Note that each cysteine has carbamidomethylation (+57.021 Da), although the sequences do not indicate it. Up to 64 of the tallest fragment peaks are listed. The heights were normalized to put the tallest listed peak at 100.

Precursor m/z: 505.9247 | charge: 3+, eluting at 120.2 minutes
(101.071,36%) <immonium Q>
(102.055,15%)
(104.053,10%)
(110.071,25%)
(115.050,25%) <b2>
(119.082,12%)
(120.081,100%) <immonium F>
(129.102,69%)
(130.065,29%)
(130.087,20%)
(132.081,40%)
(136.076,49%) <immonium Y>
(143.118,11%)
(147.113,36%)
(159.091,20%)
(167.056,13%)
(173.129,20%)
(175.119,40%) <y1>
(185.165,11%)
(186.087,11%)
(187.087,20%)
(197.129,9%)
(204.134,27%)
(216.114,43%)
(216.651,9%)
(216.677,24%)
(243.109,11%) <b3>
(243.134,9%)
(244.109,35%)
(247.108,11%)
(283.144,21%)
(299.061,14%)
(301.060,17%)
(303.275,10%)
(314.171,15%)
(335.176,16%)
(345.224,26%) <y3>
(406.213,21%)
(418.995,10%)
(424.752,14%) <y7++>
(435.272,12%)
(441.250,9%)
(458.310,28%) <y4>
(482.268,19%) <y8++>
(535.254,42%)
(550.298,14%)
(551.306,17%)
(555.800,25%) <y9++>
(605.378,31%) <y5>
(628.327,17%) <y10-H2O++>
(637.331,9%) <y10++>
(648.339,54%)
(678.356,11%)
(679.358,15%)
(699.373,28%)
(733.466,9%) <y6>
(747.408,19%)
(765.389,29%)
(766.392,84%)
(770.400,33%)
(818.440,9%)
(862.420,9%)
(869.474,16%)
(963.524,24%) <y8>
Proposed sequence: GGQYFN(+0.98)DKFIGLR
Conf.: confident, 99%
PTMs: deamidation on N6
Mass error: +0.3 ppm
Share of listed intensity explained: 30%
Taxon: Homo sapiens
Precursor neutral mass: 1514.752 Da

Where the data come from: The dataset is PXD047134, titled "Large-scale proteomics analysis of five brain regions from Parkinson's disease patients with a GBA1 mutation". Species sampled: Homo sapiens. For digestion, trypsin was used. Spectra from Q Exactive HF, fragmentation method HCD.